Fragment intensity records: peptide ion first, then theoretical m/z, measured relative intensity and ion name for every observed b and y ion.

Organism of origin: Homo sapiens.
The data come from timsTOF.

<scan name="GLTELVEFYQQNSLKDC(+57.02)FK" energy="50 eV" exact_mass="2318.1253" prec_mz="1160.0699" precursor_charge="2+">
<mz>401.20 454.21 514.29 569.24 613.36 697.33 810.42 889.47 897.45 1011.49 1052.53 1180.59 1267.61 1430.67 1577.74 1622.81</mz>
<h>86 98 51 82 45 71 33 64 41 38 55 100 36 29 73 33</h>
<assignment>"b4" "y3" "b5" "y4" "b6" "y5" "y6" "b8" "y7" "y8" "b9" "b10" "y10" "y11" "y12" "b14"</assignment>
</scan>

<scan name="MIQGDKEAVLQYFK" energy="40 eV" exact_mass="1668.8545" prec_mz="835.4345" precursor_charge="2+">
<mz>294.18 373.19 545.24 585.30 698.39 797.46 868.49 972.48 997.54 1125.63 1213.62 1297.68</mz>
<h>97 69 48 49 100 25 79 28 39 44 59 25</h>
<assignment>"y2" "b3" "b5" "y4" "y5" "y6" "y7" "b9" "y8" "y9" "b11" "y11"</assignment>
</scan>

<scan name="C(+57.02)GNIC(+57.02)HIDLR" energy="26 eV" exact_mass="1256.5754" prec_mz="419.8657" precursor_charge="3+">
<mz>288.20 327.19 332.10 403.23 407.21 445.19 485.70 516.31 520.77 549.28 605.22 653.37 813.40</mz>
<h>38 100 83 73 95 51 71 41 95 86 23 79 32</h>
<assignment>"y2" "y5^2+" "b3" "y3" "y6^2+" "b4" "b8^2+" "y4" "y8^2+" "y9^2+" "b5" "y5" "y6"</assignment>
</scan>